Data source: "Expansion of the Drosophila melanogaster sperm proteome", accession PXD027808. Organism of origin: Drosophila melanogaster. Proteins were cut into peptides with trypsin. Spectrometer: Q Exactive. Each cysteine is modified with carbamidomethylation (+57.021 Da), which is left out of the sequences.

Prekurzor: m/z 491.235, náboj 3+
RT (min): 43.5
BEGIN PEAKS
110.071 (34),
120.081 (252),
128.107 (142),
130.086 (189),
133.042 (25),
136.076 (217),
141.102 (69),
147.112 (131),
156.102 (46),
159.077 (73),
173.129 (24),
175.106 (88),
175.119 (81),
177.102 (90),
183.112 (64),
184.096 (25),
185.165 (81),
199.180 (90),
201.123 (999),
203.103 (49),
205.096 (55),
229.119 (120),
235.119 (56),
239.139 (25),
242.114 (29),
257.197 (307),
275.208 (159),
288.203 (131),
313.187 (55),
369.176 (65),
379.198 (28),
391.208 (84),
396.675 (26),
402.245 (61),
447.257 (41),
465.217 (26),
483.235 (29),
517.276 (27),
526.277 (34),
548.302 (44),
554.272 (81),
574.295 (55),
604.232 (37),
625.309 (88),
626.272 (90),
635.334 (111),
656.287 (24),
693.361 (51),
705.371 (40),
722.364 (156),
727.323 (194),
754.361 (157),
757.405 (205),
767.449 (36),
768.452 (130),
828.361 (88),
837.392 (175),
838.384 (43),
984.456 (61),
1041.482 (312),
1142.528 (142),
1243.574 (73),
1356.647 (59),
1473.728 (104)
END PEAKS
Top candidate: DLTTGFDSSTGDKK
Reliability: 99%
Modified residues: none; Molecular formula: C61H98N16O26; Monoisotopic mass: 1470.6838 Da; Backbone bonds with an ion: 12 of 13; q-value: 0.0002; Protein match: AT28824p (Pgm2a, Q86NU8); Position in protein: 550-563; Taxon: Drosophila melanogaster; Order not fixed by the main ion series: G11-D12
Peaks accounted for:
BEGIN PEAKS
110.071 (34) ?,
120.081 (252) imm(F),
128.107 (142) ?,
130.086 (189) y1-17,
133.042 (25) ?,
136.076 (217) ?,
141.102 (69) ?,
147.112 (131) y1,
156.102 (46) ?,
159.077 (73) int. TG,
173.129 (24) ?,
175.106 (88) int. TT-28,
175.119 (81) ?,
177.102 (90) int. GF-28,
183.112 (64) ?,
184.096 (25) ?,
185.165 (81) ?,
199.180 (90) ?,
201.123 (999) a2,
203.103 (49) int. TT,
205.096 (55) int. GF,
229.119 (120) b2,
235.119 (56) ?,
239.139 (25) ?,
242.114 (29) ?,
257.197 (307) y2-18,
275.208 (159) y2,
288.203 (131) ?,
313.187 (55) ?,
369.176 (65) ?,
379.198 (28) ?,
391.208 (84) ?,
396.675 (26) ?,
402.245 (61) ?,
447.257 (41) y4,
465.217 (26) ?,
483.235 (29) ?,
517.276 (27) ?,
526.277 (34) ?,
548.302 (44) y5,
554.272 (81) ?,
574.295 (55) ?,
604.232 (37) ?,
625.309 (88) ?,
626.272 (90) ?,
635.334 (111) y6,
656.287 (24) ?,
693.361 (51) ?,
705.371 (40) ?,
722.364 (156) y7,
727.323 (194) ?,
754.361 (157) ?,
757.405 (205) ?,
767.449 (36) ?,
768.452 (130) ?,
828.361 (88) ?,
837.392 (175) y8,
838.384 (43) ?,
984.456 (61) y9,
1041.482 (312) y10,
1142.528 (142) y11,
1243.574 (73) y12,
1356.647 (59) y13,
1473.728 (104) ?
END PEAKS